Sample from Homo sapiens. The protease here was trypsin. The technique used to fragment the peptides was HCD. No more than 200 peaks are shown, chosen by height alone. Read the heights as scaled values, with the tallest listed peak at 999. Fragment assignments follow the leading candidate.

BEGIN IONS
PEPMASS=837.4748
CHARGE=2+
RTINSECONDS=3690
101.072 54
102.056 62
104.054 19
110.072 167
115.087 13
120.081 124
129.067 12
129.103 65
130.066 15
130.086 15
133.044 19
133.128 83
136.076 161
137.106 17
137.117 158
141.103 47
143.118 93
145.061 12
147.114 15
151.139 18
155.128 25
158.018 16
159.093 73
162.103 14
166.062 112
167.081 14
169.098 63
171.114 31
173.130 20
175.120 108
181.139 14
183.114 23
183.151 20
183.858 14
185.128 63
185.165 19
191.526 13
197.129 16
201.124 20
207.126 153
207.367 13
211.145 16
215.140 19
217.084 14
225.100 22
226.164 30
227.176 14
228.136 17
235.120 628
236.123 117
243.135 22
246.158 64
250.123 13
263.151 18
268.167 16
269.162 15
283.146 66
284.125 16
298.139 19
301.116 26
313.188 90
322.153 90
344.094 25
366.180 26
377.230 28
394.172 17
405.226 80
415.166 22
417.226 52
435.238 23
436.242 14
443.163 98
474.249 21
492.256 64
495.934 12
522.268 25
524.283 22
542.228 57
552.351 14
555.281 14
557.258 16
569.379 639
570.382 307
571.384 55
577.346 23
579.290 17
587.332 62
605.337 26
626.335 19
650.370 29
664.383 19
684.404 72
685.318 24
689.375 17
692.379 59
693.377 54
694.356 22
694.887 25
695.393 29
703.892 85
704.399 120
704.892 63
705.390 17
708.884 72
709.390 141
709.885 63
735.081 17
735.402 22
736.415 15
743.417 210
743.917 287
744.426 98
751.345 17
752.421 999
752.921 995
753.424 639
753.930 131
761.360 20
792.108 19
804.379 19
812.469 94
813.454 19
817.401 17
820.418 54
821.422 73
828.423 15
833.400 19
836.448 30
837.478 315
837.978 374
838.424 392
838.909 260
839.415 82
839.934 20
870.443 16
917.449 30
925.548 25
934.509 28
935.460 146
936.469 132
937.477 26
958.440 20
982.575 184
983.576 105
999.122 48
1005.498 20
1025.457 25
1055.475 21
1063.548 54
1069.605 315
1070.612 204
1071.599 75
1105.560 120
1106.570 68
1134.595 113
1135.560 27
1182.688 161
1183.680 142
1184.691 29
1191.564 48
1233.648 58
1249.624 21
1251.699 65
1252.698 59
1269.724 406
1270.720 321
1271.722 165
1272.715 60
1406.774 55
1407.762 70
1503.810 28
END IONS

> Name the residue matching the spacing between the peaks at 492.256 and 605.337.
A gap of 113.081 fits leucine or isoleucine (L/I), residue mass 113.084.

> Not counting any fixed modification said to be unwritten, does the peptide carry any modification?
Negative.

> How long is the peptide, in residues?
16 residues in total.

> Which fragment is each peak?
mz,ion
175.120,y1 +R
246.158,y2 +A
569.379,y5 +PII
684.404,y6 +D
812.469,y7 +Q
925.548,y8 +L
982.575,y9 +G
1069.605,y10 +S
1182.688,y11 +L
1269.724,y12 +S
1406.774,y13 +H
703.892,y13²⁺
1503.810,y14 +P
752.421,y14²⁺
171.114,b2 +GI
268.167,b3 +P
405.226,b4 +H
492.256,b5 +S
605.337,b6 +L
692.379,b7 +S
1105.560,b11
552.351,y5-NH3
1251.699,y12-H2O
694.887,y13-H2O²⁺
695.393,y13-NH3²⁺
743.417,y14-H2O²⁺
743.917,y14-NH3²⁺
474.249,b5-H2O
587.332,b6-H2O
143.118,a2
377.230,a4
577.346,a6
664.383,a7
837.478,prec²⁺
145.061,SG internal
173.130,SL-CO internal
183.114,SL-H2O internal
183.151,IP-CO internal
185.128,IA internal
201.124,SL internal
207.126,PH-CO internal
211.145,IP internal
225.100,HS internal
227.176,II internal
235.120,PH internal
322.153,PHS internal
435.238,IPHS internal
522.268,PHSLS internal
579.290,PHSLSG internal
101.072,immonium Q
110.072,immonium H
236.123,PH internal isotope
436.242,IPHS internal isotope
570.382,y5 isotope
571.384,y5 2nd isotope
693.377,b7 isotope
704.399,y13²⁺ isotope
752.921,y14²⁺ isotope
753.424,y14²⁺ 2nd isotope
753.930,y14²⁺ 3rd isotope
837.978,prec²⁺ isotope
983.576,y9 isotope
1070.612,y10 isotope
1106.570,b11 isotope
1252.698,y12-H2O isotope
1270.720,y12 isotope
1271.722,y12 2nd isotope
1272.715,y12 3rd isotope

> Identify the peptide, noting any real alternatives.
GIPHSLSGLQDPIIAR
Conf.: secure

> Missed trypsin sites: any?
None.

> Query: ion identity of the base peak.
m/z 752.421 is assigned as y14²⁺, that is, the last 14 residues (PHSLSGLQDPIIAR), charge 2+.